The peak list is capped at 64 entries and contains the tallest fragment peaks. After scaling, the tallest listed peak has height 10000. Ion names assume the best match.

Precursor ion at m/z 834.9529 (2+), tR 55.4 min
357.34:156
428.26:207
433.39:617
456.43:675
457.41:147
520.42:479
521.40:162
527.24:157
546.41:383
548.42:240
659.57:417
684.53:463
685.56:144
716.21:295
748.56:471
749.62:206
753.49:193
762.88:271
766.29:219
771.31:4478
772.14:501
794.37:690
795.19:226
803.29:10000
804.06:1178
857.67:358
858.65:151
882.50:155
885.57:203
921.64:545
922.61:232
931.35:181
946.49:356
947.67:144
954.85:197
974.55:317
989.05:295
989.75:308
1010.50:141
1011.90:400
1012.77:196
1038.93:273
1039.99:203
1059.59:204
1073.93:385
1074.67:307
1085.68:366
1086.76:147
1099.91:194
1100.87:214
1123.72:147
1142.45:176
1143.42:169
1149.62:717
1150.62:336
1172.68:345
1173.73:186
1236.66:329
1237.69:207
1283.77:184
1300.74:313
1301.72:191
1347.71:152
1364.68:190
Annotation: 520.42 [y4+]; 748.56 [y6+ +LD]; 1236.66 [y10+]; 433.39 [b1+ +(+304.21)-Q]; 546.41 [b2+ +L]; 659.57 [b3+ +L]; 921.64 [b5+ +M(+15.99)D]; 1149.62 [b7+ +LD]; 521.40 [y4+ isotope]; 749.62 [y6+ isotope]; 922.61 [b5+ isotope]; 1150.62 [b7+ isotope]; 1237.69 [y10+ isotope]
Ranked matches:
1) (+304.21)-QLLM(+15.99)DLDVVM(+15.99)R (90%)
PTMs: an iTRAQ 8-plex tag on the N-terminus, oxidation on M4 and oxidation on M10
Formula: C64[13C]7H125N18[15N]O22S2
Theoretical neutral mass: 1667.8893 Da
Precursor mass error: +1.2 ppm
Explained intensity: 15%
Bond coverage: 5 of 10
From protein: mitogen-activated protein kinase kinase (Map2k4, A0ABK0L269)
Position in protein: 180-190

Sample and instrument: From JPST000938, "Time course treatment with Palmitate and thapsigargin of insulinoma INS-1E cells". Organism of origin: Rattus rattus. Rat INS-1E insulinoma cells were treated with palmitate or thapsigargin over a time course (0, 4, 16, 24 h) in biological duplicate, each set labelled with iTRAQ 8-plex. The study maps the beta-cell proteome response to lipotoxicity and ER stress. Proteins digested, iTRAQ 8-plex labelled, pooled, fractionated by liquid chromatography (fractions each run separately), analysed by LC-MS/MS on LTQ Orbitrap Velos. The digestion used trypsin. Peptides were fragmented with CID and the spectra were recorded on LTQ Orbitrap Velos. Fragment masses are of low resolution, good to about 0.5 m/z.